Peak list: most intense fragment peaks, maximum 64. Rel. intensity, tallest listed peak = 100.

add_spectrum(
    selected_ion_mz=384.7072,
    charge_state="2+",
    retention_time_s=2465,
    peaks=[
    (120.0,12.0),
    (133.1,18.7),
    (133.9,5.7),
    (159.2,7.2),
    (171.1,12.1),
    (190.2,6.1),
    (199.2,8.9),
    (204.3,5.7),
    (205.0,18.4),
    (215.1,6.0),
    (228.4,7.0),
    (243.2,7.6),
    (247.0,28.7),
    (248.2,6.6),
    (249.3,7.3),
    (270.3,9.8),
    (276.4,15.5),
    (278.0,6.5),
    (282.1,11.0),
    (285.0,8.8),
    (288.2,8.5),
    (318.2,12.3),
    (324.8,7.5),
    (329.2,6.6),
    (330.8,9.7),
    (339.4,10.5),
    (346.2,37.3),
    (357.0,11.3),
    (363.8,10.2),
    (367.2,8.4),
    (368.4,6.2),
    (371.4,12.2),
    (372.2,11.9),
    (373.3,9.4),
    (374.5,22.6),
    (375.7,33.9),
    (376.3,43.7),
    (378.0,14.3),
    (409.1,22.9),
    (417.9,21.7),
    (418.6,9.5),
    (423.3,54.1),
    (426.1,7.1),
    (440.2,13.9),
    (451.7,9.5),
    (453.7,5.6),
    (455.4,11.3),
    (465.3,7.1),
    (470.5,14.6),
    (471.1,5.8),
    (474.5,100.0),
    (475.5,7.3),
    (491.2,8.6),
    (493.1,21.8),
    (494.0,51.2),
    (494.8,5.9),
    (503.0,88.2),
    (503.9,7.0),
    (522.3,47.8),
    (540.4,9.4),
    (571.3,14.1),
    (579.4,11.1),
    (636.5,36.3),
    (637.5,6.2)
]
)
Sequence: KFFVGGN
How sure: good
Lower-ranked matches: none found
Precursor mass error: +4.2 ppm
Bonds covered: 5 of 6
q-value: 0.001
Protein match: Triosephosphate isomerase (TPI1, P60174)
Location: 6-12
Measured neutral mass: 767.400 Da
Labelled peaks: {"120.0": "imm. F", "133.1": "y1", "190.2": "y2", "247.0": "y3", "276.4": "b2", "329.2": "y4-17", "346.2": "y4", "375.7": "precursor-18^2", "423.3": "b3", "493.1": "y5", "522.3": "b4", "579.4": "b5", "636.5": "b6", "637.5": "b6+i"}

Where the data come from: The biological material was derived from Homo sapiens. Conditions of this sample: strain: RERF-LC-KJ; material: cells; health: lung adenocarcinoma. Digestion protease: trypsin. Acquired on LTQ Orbitrap with CID. Fragment tolerance: 0.5 m/z.